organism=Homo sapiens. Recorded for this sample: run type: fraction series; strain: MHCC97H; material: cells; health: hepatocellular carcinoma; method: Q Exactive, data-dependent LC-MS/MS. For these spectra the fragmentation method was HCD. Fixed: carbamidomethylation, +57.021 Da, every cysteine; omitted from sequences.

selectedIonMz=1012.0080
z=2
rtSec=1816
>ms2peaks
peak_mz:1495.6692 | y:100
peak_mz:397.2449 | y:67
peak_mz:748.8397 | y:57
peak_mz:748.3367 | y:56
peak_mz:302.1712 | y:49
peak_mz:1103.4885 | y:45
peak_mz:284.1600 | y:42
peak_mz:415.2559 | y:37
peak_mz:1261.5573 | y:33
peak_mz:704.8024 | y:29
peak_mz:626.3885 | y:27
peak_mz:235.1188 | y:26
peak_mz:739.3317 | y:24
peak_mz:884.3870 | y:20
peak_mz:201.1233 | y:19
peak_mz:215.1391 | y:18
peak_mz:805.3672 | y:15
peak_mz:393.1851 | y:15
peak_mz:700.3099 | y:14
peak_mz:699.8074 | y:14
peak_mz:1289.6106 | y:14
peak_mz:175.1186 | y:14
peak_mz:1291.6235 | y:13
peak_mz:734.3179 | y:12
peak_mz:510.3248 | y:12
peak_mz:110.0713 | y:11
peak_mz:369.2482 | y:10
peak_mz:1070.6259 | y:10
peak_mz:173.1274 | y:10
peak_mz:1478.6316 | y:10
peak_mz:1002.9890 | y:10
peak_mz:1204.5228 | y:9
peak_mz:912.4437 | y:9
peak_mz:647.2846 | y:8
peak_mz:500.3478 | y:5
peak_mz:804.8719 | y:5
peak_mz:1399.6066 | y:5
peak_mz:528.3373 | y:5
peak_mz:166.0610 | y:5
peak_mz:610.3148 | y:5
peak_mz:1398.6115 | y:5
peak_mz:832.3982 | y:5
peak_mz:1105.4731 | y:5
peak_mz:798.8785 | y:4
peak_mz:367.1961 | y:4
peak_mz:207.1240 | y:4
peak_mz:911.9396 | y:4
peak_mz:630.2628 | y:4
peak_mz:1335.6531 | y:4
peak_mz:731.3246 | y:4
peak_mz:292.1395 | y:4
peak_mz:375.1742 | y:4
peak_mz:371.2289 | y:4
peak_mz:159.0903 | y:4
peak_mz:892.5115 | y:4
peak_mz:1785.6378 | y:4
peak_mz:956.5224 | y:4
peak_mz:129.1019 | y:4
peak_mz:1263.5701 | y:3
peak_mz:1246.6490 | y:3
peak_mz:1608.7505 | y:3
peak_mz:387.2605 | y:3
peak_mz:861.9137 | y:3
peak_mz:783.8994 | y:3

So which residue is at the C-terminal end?
It is arginine (R).

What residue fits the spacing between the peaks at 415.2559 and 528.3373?
Taking the difference yields 113.0814, in agreement with leucine or isoleucine (L/I), residue mass 113.0841.

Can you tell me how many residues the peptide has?
A total of 19 residues.

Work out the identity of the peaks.
175.1186 y1, 647.2846 y5, 734.3179 y6, 805.3672 y7, 1103.4885 y10, 1204.5228 y11, 1261.5573 y12, 1398.6115 y13, 699.8074 y13^2, 1495.6692 y14, 748.3367 y14^2, 1608.7505 y15, 804.8719 y15^2, 911.9396 y17^2, 201.1233 b2, 302.1712 b3, 415.2559 b4, 528.3373 b5, 630.2628 y5-NH3, 1478.6316 y14-NH3, 739.3317 y14-H2O^2, 284.1600 b3-H2O, 397.2449 b4-H2O, 510.3248 b5-H2O, 173.1274 a2, 387.2605 a4, 1002.9890 precursor-H2O^2, 207.1240 internal PH-CO, 215.1391 internal LT, 235.1188 internal PH, 292.1395 internal PHG, 393.1851 internal PHGT, 110.0713 H immonium, 700.3099 y13^2 13C, 748.8397 y14^2 13C, 1399.6066 y13 13C

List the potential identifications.
  SLTLLPHGTPNSASPCSQR (99%)

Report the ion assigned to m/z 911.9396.
m/z 911.9396 is due to y17^2, that is, the last 17 residues (TLLPHGTPNSASPCSQR), charge 2+.

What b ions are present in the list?
b2, b3, b4 and b5.

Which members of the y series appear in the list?
y1, y5, y6, y7, y10, y11, y12, y13, y14, y15 and y17.

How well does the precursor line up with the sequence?
Theory gives m/z 1012.0049; the error is then +3.1 ppm.